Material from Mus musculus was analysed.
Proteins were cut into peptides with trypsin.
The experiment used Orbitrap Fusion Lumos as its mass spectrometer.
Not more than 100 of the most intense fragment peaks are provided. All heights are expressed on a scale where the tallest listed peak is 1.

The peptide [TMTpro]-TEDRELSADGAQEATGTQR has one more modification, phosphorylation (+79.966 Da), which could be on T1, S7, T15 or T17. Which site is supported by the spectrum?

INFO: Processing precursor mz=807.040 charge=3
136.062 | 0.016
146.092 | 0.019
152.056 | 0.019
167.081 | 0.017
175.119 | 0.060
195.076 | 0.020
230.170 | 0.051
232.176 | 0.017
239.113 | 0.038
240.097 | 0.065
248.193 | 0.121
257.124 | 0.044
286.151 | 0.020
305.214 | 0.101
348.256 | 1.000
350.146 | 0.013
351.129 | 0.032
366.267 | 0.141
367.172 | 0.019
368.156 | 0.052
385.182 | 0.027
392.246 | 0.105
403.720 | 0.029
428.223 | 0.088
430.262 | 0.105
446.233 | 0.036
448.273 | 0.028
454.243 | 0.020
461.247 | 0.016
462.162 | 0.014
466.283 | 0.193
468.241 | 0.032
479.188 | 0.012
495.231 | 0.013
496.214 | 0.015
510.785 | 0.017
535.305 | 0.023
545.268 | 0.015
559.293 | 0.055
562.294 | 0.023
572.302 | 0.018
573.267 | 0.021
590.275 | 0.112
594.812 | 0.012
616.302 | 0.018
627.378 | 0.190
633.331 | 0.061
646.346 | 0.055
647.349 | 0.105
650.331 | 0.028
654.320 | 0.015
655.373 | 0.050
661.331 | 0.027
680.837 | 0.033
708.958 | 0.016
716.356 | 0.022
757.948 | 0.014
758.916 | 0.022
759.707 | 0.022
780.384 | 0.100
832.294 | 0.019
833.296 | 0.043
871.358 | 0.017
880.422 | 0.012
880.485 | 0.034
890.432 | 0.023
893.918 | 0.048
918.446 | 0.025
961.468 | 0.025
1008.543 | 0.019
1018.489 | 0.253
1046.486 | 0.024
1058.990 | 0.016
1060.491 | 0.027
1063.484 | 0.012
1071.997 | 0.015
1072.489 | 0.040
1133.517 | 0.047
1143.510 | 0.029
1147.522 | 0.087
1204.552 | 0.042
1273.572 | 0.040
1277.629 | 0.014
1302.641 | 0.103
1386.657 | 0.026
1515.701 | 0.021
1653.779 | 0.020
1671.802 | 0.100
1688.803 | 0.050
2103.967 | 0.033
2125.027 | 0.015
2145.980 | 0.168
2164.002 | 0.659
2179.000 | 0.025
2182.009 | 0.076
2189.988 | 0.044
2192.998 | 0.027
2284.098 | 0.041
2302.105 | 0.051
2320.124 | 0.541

The modification resides on S7; written in full, [TMTpro]-TEDRELS[Phospho]ADGAQEATGTQR. It is S7, and not T1, that fits b(4)++ at 403.720, b(5)++ at 468.241 and b(3)+ at 650.331. Putting the modification on S7 matches y(6)+ at 633.331, y(10)+ at 1018.489 and y(11)+ at 1133.517; putting it on T15 does not. Evidence: y(6)+ at 633.331, y(10)+ at 1018.489 and y(11)+ at 1133.517. Fits S7. Does not fit T17.

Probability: 0.99
Peak labels: 175.119 (y(1)+ +R); 461.247 (y(4)+ +GTQ); 562.294 (y(5)+ +T); 633.331 (y(6)+ +A); 890.432 (y(8)+ +QE); 961.468 (y(9)+ +A); 1018.489 (y(10)+ +G); 1133.517 (y(11)+ +D); 1204.552 (y(12)+ +A); 535.305 (b(2)+ +[TMTpro]-TE); 650.331 (b(3)+ +D); 403.720 (b(4)++ +R); 468.241 (b(5)++ +E); 286.151 (y(2)-NH3+); 545.268 (y(5)-NH3+); 616.302 (y(6)-NH3+); 1273.572 (y(13)-H3PO4+); 1386.657 (y(14)-H3PO4+); 1515.701 (y(15)-H3PO4+); 1671.802 (y(16)-H3PO4+); 893.918 (y(17)-H3PO4++); 918.446 (b(5)-NH3+); 559.293 (b(7)-H3PO4++); 594.812 (b(8)-H3PO4++); 680.837 (b(10)-H3PO4++); 716.356 (b(11)-H3PO4++); 780.384 (b(12)-H3PO4++); 1688.803 (b(13)-H3PO4+); 880.422 (b(14)-H3PO4++); 305.214 (whole tag)